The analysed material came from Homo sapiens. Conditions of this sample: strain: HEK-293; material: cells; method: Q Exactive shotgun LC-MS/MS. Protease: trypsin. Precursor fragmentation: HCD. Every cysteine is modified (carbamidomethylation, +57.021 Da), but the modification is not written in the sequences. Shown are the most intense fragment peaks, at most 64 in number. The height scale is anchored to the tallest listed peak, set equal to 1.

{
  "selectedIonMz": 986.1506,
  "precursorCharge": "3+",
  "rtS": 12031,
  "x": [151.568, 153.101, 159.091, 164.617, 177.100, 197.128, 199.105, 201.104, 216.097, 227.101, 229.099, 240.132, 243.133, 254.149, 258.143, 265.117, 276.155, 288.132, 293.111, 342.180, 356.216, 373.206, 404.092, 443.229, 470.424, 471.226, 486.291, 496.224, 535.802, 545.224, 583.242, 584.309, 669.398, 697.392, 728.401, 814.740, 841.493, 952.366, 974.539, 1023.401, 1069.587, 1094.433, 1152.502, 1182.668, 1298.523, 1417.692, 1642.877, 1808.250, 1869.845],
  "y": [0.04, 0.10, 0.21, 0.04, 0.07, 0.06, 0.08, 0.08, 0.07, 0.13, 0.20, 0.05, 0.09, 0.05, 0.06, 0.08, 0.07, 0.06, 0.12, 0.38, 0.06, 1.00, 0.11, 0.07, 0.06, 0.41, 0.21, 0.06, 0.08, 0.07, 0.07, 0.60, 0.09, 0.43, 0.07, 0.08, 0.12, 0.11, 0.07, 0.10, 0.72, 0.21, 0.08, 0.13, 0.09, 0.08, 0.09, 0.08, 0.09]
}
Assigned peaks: {"276.16": "y2", "373.21": "y3", "486.29": "y4", "728.40": "y6", "841.49": "y7", "1069.59": "y9", "1182.67": "y10", "293.11": "b2", "952.37": "b7", "1023.40": "b8", "1094.43": "b9", "1298.52": "b11", "258.14": "y2-18", "1869.85": "b16-18", "265.12": "a2", "199.11": "internal PE-28", "201.10": "internal PM-28", "216.10": "internal SQ", "227.10": "internal PE", "229.10": "internal PM", "243.13": "internal LE", "342.18": "internal LPM", "356.22": "internal LEL", "471.23": "internal PMLE", "584.31": "internal PMLEL", "697.39": "internal PMLELI", "159.09": "immonium W"}
Proposed peptides: {"YEWSQEEAAGFTDFLLPMLELIPEK": 0.90}
Monoisotopic mass: 2955.4252 Da
Precursor error: +1.6 ppm
Backbone bonds with an ion: 12 of 24
Protein's organism: Homo sapiens
Measured neutral mass: 2955.430 Da